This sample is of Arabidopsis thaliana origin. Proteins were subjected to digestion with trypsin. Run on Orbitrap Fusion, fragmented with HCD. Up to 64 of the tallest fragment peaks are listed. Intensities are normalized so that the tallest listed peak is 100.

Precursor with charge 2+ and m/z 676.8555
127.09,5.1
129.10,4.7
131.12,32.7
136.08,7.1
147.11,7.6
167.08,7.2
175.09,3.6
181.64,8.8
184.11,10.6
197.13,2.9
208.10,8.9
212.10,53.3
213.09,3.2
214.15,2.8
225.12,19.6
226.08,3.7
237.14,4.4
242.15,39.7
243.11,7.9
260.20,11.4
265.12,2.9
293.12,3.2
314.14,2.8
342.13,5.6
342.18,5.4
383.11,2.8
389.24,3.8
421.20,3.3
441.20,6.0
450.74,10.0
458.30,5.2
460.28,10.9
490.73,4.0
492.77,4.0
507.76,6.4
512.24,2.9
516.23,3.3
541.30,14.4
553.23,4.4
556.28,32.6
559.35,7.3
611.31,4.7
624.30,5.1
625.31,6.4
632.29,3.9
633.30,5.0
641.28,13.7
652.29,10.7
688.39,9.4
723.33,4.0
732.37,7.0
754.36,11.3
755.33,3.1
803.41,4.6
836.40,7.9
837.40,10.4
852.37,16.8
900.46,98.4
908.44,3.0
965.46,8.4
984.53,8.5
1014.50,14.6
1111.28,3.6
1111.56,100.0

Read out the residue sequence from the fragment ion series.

The precursor ion (m/z 676.8555, charge 2+) has a neutral mass of 1351.696 Da.

From the C-terminus, the y series, with water plus one proton (19.018) as its origin:
y1 147.11: +128.09 = K
y2 260.20: +113.09 = L/I
y3 389.24: +129.04 = E
y4 460.28: +71.04 = A
y5 559.35: +99.07 = V
y6 688.39: +129.04 = E
y7 803.41: +115.02 = D
y8 900.46: +97.05 = P
y9 1014.50: +114.04 = N
y10 1111.56: +97.06 = P
Mass difference, last y ion to MH+: 241.14 = possibly L/I + Q (order not shown)

Sequence with mass gaps: (241.14 Da)PNPDEVAELK. Read L as L or I.

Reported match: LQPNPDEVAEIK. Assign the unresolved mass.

LQ accounts for the 241.14 gap (calc. 241.143).
Calculated mass 1351.698 Da; observed 1351.696 Da.

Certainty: confident, 99%
Assigned peaks:
129.10  y1-18
147.11  y1
184.11  int(PN-28)
212.10  int(PN)
213.09  int(PD)
214.15  a2
225.12  b2-17
242.15  b2
260.20  y2
342.13  int(PDE)
389.24  y3
441.20  int(PDEV)
450.74  y8^2+
460.28  y4
507.76  y9^2+
553.23  int(PNPDE)
556.28  y10^2+
559.35  y5
611.31  y11-18^2+
641.28  int(PDEVAE)
652.29  int(PNPDEV)
688.39  y6
803.41  y7
900.46  y8
1014.50  y9
1111.56  y10